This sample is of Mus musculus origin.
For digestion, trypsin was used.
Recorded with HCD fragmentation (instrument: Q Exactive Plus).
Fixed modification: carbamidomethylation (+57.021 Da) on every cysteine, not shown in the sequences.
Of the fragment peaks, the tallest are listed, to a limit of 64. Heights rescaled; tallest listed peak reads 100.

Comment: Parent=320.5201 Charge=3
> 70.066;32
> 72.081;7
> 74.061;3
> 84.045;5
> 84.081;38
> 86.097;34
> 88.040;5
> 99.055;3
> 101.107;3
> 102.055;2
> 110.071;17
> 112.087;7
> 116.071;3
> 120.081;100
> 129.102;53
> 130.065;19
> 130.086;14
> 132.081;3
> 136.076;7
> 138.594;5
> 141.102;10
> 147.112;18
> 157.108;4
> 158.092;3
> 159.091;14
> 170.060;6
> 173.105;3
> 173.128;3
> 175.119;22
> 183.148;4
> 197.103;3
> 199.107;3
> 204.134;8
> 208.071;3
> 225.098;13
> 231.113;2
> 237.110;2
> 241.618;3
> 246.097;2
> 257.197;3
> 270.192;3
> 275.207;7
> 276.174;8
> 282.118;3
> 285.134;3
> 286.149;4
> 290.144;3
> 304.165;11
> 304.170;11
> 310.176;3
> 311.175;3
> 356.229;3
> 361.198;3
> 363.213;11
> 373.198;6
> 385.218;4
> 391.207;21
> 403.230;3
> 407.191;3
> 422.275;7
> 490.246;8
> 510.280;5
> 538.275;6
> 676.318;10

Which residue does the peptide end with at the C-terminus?
It is lysine (K).

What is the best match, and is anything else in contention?
  RFSFFKK - secure, 98%

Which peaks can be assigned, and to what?
74.061 [y_1 2+], 84.081 [imm(K-NH3)], 101.107 [imm(K)], 112.087 [imm(R-NH3)], 120.081 [imm(F)], 129.102 [y_1-H2O], 130.086 [y_1-NH3], 147.112 [y_1], 257.197 [y_2-H2O], 275.207 [y_2], 363.213 [a_3], 373.198 [b_3-H2O], 391.207 [b_3], 422.275 [y_3], 510.280 [a_4], 538.275 [b_4]

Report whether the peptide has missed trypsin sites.
2 skipped, after R1 and K6.

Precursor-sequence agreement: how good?
From the calculated m/z, 320.5202, an error of -0.4 ppm follows.

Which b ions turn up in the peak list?
b3 and b4.